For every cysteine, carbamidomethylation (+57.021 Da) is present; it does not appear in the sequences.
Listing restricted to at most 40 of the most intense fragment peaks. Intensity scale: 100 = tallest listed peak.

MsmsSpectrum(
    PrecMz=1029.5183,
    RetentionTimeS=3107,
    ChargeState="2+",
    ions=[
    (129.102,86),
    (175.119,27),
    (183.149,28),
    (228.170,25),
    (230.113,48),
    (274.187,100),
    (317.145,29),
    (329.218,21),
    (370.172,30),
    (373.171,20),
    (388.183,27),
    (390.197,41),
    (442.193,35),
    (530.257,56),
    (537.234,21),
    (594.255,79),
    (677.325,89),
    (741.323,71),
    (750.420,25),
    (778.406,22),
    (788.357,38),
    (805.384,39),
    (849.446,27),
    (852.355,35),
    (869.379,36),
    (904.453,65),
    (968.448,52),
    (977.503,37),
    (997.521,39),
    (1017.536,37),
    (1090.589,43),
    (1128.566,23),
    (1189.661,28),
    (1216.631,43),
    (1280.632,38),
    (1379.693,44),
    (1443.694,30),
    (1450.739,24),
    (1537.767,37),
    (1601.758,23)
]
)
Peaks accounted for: {"y3": 390.197, "y4": 537.234, "y5": 594.255, "y6": 741.323, "y7": 869.379, "y8": 968.448, "y11": 1280.632, "y12": 1443.694, "y14": 1601.758, "b2": 228.170, "b3": 329.218, "b7": 778.406, "b8": 849.446, "b9": 977.503, "b10": 1090.589, "b11": 1189.661, "y1-H2O": 129.102, "y3-NH3": 373.171, "y5-CH4SO": 530.257, "y6-CH4SO": 677.325, "y7-CH4SO": 805.384, "y7-NH3": 852.355, "y8-CH4SO": 904.453, "y9-CH4SO": 1017.536, "y11-CH4SO": 1216.631, "y12-CH4SO": 1379.693, "y13-CH4SO": 1450.739, "y14-CH4SO": 1537.767, "parent-CH4SO++": 997.521, "int TQ": 230.113, "int TQS": 317.145, "int TQSA": 388.183}
Rank 1: KVTQSAYAQIVQFGM[Oxidation]NEK
Assignment confidence: firm, 99%
PTMs: oxidation on M15 | Monoisotopic mass: 2057.0252 Da | Error: -1.5 ppm | Explained intensity: 81% | Bond coverage: 13 of 17 | Organism: Homo sapiens | Precursor neutral mass: 2057.022 Da

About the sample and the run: Sample origin: Homo sapiens. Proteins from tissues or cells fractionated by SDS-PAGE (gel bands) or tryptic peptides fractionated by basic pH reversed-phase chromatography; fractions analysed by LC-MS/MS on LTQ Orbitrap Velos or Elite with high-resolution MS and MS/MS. The sample: clinical group: histologically normal; time: fetal; material: ovary; extract: basic reversed-phase peptide fractionation; method: basic reversed-phase fractionation, LTQ Orbitrap Elite; fraction: 16. Proteolytic enzyme: trypsin. Precursors were fragmented using HCD.